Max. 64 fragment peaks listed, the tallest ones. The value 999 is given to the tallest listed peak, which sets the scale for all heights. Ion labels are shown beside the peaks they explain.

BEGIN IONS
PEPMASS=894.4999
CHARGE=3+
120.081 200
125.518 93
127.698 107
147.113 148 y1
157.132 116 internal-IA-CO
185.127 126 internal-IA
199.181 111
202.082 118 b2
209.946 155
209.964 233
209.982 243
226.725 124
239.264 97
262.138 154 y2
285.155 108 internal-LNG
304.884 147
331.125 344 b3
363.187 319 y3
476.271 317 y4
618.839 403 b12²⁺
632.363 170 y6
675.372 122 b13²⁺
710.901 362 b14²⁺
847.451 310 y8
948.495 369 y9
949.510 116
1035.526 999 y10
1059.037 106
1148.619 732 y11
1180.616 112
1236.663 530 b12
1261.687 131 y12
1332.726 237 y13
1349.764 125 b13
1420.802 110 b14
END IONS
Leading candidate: SNEVPRVLNGLGIAIISTSQGVLTDK
ID confidence: almost certain
Chemical formula: C116H201N33O39 | Error: +0.7 ppm | Intensity explained: 77% | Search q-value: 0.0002 | Protein's organism: Bacillus subtilis

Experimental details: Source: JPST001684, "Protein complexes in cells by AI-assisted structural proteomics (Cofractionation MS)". Biological source: Bacillus subtilis subsp. subtilis str. 168. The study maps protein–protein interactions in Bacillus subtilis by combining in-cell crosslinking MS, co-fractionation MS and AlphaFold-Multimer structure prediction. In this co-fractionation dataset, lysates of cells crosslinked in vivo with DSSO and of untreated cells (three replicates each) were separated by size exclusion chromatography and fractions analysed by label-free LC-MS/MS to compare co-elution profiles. Experimental condition: strain: 168. Proteolytic enzyme: trypsin. The spectra were recorded on Q Exactive.